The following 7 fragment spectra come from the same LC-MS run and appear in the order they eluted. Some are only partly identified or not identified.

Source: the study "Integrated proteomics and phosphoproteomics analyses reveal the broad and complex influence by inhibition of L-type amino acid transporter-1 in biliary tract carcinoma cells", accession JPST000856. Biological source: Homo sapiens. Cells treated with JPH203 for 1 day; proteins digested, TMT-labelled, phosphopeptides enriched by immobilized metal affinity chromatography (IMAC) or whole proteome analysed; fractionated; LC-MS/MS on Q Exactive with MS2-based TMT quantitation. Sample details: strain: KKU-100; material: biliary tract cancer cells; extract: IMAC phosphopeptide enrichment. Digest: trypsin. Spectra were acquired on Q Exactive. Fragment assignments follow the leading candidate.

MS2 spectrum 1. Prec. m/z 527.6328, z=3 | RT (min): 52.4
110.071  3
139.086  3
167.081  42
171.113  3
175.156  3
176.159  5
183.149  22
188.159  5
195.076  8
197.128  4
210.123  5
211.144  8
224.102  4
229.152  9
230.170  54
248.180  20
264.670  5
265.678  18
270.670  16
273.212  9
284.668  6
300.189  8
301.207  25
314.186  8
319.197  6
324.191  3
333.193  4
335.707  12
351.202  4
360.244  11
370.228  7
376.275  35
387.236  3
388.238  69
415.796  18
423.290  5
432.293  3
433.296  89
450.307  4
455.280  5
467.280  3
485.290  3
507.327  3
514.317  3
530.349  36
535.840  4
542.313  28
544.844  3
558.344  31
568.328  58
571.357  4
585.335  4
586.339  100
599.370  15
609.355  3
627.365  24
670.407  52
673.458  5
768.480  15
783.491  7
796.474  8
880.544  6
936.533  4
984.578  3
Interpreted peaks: nothing assigned
Best hit: not identified

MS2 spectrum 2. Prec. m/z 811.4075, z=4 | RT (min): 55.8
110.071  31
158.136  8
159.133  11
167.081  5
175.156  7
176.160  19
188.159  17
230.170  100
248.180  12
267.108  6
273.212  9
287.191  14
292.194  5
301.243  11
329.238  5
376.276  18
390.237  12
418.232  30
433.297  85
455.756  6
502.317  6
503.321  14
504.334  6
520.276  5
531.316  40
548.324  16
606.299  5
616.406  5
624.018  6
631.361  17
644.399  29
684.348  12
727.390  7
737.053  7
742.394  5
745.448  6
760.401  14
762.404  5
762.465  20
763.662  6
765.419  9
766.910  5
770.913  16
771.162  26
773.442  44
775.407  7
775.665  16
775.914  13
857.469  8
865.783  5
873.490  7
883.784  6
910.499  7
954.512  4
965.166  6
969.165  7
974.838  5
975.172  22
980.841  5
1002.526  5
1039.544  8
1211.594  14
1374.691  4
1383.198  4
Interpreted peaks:
mz,ion
110.071,imm. H
230.170,whole tag
267.108,int EH
287.191,b1
376.276,y1
390.237,a2
418.232,b2
433.297,y2
455.756,b6++
503.321,a3
520.276,b7++
531.316,b3
548.324,y3
606.299,b9++
616.406,a4
631.361,y4-CH4SO
644.399,b4
684.348,b10++
745.448,a5
760.401,y5-CH4SO
773.442,b5
873.490,y6-CH4SO
910.499,b6
1002.526,y7-CH4SO
1039.544,b7
1211.594,b9
Best hit: [TMT6plex]-GMIIEHEGDRPSS[Phospho]K[TMT6plex]TEIEM[Oxidation]DGK[TMT6plex] (confidence 35%) or [TMT6plex]-GMIIEHEGDRPS[Phospho]SK[TMT6plex]TEIEM[Oxidation]DGK[TMT6plex] (confidence 35%) or [TMT6plex]-GMIIEHEGDRPSSK[TMT6plex]T[Phospho]EIEM[Oxidation]DGK[TMT6plex] (confidence 30%)

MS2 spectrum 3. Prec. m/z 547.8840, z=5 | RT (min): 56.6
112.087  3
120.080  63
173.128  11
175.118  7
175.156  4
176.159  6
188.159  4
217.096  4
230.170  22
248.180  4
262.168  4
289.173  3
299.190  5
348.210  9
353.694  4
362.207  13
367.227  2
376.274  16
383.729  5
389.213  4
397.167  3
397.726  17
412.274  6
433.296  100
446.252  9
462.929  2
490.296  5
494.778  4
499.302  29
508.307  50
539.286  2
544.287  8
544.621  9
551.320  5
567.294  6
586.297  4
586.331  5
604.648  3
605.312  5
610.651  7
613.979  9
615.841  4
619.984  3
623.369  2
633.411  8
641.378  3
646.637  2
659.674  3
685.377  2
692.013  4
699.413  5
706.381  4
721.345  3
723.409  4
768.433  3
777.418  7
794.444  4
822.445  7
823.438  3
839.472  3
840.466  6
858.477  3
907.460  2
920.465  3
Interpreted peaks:
mz,ion
112.087,imm. R-NH3
120.080,imm. F
230.170,whole tag
262.168,b2++
289.173,b3-NH3++
353.694,b4-NH3++
362.207,b4++
367.227,b1
376.274,y1
389.213,b5-NH3++
397.726,b5++
433.296,y2
446.252,b6++
462.929,b10+++
494.778,b7++
544.287,b12+++
544.621,b12+++ 13C
551.320,b8++
615.841,b9++
633.411,y4
685.377,b10-NH3++
706.381,b4-NH3
723.409,b4
777.418,b5-NH3
794.444,b5
Best hit: [TMT6plex]-HRAEAPPLEREDS[Phospho]GTFSLGK[TMT6plex] (confidence 60%) or [TMT6plex]-HRAEAPPLEREDSGT[Phospho]FSLGK[TMT6plex] (confidence 35%)

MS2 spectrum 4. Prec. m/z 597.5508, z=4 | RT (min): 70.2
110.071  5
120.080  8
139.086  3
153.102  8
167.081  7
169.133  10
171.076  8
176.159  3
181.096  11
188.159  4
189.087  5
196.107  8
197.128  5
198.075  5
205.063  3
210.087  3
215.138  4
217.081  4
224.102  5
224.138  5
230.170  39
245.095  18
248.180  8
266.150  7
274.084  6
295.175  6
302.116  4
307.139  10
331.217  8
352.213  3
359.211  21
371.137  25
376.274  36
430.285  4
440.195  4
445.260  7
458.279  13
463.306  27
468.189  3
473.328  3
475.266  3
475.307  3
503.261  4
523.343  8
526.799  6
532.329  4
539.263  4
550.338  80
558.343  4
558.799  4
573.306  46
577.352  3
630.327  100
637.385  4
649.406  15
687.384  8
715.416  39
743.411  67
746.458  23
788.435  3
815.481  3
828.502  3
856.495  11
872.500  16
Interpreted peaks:
mz,ion
169.133,int PV-CO
171.076,int TS-H2O
189.087,int TS
197.128,int PV
205.063,int M[Oxidation]G
215.138,int LT
217.081,int SE
230.170,whole tag
245.095,int PM[Oxidation]
302.116,int PM[Oxidation]G
331.217,a1
359.211,b1
376.274,y1
430.285,a2
458.279,b2
463.306,y2
532.329,y3-H2O
550.338,y3
558.799,y9-H3PO4++
573.306,b3
630.327,b4
649.406,y4
715.416,a5
743.411,b5
746.458,y5
815.481,y6-H3PO4
828.502,a6
856.495,b6
872.500,y7-H3PO4
Best hit: [TMT6plex]-EVDGLLTSEPM[Oxidation]GS[Phospho]PVSSK[TMT6plex] (confidence 95%)

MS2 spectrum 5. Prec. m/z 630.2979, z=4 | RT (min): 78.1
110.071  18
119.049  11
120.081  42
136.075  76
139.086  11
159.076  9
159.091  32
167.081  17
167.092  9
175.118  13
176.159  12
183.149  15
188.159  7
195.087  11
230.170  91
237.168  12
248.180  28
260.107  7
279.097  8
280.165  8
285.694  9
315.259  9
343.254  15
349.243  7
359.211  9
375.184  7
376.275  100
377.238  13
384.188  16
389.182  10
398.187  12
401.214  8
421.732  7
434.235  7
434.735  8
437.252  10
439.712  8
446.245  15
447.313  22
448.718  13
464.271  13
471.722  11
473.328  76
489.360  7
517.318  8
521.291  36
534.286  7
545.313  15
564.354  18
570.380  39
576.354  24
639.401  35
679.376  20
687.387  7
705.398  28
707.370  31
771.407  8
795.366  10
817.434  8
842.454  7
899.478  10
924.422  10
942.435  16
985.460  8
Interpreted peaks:
mz,ion
110.071,imm. H
120.081,imm. F
136.075,imm. Y
159.091,imm. W
167.092,int GH-CO
195.087,int GH
230.170,whole tag
279.097,int YD
280.165,y3-NH3++
349.243,a1
376.275,y1
377.238,b1
421.732,y5++
447.313,y2
464.271,b2
521.291,b3
534.286,y8++
576.354,y3
679.376,a4
687.387,y4-H2O
705.398,y4
707.370,b4
842.454,y5
899.478,y6
985.460,b6
Best hit: [TMT6plex]-FSGWYDADLS[Phospho]PAGHEEAK[TMT6plex] (confidence 98%)

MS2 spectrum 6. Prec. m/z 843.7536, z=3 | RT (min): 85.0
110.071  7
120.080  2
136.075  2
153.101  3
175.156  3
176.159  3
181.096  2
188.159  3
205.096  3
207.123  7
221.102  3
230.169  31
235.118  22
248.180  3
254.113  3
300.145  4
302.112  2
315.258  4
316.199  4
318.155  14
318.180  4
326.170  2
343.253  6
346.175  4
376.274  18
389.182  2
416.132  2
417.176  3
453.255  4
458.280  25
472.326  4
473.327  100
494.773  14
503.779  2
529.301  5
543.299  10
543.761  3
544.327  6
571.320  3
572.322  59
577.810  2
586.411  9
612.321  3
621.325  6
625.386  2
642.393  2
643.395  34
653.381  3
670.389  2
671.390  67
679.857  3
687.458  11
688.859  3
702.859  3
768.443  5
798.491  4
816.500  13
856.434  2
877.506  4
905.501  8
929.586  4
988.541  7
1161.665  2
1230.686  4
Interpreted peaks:
mz,ion
110.071,imm. H
136.075,imm. Y
207.123,int PH-CO
230.169,whole tag
235.118,int PH
315.258,a1
343.253,b1
376.274,y1
416.132,int PHT[Phospho]
453.255,b6++
458.280,b2
473.327,y2
494.773,b7-H3PO4++
543.299,b8-H3PO4++
543.761,b7++
544.327,a3
572.322,b3
586.411,y3
621.325,y8-H2O++
643.395,a4
653.381,b4-H2O
671.390,b4
687.458,y4
768.443,b5
798.491,y5-H2O
816.500,y5
877.506,a6
905.501,b6
929.586,y6
988.541,b7-H3PO4
1161.665,y8-H3PO4
Best hit: [TMT6plex]-LDNVPHT[Phospho]PSS[Phospho]YIETLPK[TMT6plex] (confidence 65%) or [TMT6plex]-LDNVPHT[Phospho]PS[Phospho]SYIETLPK[TMT6plex] (confidence 25%) or [TMT6plex]-LDNVPHT[Phospho]PSSY[Phospho]IETLPK[TMT6plex] (confidence 5%)

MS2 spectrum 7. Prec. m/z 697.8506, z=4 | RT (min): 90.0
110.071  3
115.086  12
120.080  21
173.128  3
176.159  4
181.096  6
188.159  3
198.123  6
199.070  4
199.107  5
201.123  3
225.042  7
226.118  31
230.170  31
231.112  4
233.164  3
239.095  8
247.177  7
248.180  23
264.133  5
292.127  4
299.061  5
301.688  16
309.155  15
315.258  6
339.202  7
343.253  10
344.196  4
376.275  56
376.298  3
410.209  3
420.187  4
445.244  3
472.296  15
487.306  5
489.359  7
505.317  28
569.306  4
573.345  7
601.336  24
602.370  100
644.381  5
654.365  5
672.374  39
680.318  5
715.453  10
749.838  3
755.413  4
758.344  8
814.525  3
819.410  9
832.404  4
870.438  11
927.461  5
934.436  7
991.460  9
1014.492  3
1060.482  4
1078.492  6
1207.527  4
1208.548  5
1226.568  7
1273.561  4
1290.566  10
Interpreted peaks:
mz,ion
120.080,imm. F
173.128,int TV-CO
198.123,int PQ-CO
201.123,int TV
226.118,int PQ
230.170,whole tag
301.688,y3++
315.258,a1
339.202,int PQL
343.253,b1
376.275,y1
472.296,b2
487.306,y2-H2O
505.317,y2
573.345,a3
601.336,b3
602.370,y3
644.381,a4
654.365,b4-H2O
672.374,b4
715.453,y4
755.413,b5-CH4SO
814.525,y5
819.410,b5
870.438,b6-CH4SO
927.461,b7-CH4SO
934.436,b6
991.460,b7
1014.492,b8-CH4SO
1060.482,b8-H2O
1078.492,b8
1207.527,b9
1290.566,b10-H3PO4
Best hit: [TMT6plex]-IEEAM[Oxidation]DGSET[Phospho]PQLFTVLPEK[TMT6plex] (confidence 95%)